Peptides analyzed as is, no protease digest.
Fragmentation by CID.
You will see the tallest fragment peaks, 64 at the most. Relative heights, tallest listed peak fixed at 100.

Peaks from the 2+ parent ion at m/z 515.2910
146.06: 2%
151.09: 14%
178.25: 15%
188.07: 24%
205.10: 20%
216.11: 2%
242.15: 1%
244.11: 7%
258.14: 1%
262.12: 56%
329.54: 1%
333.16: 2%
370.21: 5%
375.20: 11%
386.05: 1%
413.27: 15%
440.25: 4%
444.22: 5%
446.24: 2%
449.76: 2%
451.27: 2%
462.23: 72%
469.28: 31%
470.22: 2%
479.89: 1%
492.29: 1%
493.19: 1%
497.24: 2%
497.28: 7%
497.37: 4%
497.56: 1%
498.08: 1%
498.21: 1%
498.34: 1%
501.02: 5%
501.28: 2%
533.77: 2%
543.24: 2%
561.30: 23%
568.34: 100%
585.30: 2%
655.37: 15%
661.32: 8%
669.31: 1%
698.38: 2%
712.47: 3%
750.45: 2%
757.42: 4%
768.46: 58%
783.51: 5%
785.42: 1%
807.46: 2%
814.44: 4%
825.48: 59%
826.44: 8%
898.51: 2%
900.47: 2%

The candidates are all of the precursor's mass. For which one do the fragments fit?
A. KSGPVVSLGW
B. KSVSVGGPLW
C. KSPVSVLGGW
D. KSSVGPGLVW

A, KSGPVVSLGW.

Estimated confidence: 99%
Peaks accounted for: [(568.34, "b6"), (462.23, "y4"), (825.48, "b9"), (768.46, "b8"), (262.12, "y2"), (469.28, "b5"), (561.30, "y5"), (205.10, "y1"), (655.37, "b7"), (375.20, "y3"), (244.11, "y2-18"), (444.22, "y4-18"), (370.21, "b4"), (757.42, "y7"), (814.44, "y8"), (451.27, "b5-18"), (750.45, "b8-18"), (807.46, "b9-18"), (258.14, "internal SLG")]